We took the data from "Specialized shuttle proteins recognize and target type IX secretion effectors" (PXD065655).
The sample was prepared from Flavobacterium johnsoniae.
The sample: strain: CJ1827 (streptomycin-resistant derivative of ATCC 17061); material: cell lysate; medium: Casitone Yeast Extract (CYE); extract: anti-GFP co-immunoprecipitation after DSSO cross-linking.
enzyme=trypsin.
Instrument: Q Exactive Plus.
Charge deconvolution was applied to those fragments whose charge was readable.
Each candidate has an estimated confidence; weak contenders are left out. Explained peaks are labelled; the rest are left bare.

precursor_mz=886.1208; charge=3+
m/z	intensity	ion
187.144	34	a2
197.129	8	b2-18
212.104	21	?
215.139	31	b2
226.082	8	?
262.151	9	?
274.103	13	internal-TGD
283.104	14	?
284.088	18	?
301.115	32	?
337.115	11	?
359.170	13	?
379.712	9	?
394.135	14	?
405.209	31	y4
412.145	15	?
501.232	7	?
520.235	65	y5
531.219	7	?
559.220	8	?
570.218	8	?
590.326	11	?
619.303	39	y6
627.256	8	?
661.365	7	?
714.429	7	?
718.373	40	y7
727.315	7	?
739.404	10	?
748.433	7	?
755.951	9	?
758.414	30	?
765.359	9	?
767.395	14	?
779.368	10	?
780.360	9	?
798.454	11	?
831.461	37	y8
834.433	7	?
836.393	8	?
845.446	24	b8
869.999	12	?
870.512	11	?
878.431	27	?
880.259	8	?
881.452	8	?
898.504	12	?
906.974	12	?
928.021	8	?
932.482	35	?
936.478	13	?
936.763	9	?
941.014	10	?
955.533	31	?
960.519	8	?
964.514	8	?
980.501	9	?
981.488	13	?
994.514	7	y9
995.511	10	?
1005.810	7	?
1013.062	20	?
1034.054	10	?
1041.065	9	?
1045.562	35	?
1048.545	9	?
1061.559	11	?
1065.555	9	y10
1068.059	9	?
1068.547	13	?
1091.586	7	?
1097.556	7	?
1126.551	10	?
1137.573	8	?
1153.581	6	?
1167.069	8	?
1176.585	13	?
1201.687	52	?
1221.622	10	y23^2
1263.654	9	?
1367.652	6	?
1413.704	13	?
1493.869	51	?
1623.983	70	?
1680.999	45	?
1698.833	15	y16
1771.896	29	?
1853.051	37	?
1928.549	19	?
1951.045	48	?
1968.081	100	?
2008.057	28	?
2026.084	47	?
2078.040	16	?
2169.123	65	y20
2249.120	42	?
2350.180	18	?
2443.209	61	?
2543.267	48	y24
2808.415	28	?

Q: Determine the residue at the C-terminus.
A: Lysine [K].

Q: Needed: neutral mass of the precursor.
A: 2655.341 Da, obtained as 3 × (m/z − 1.00728).

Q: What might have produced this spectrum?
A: ITGDTPLFIGFKDDAAYIVVN(deam)GSNK
Match confidence: 0.98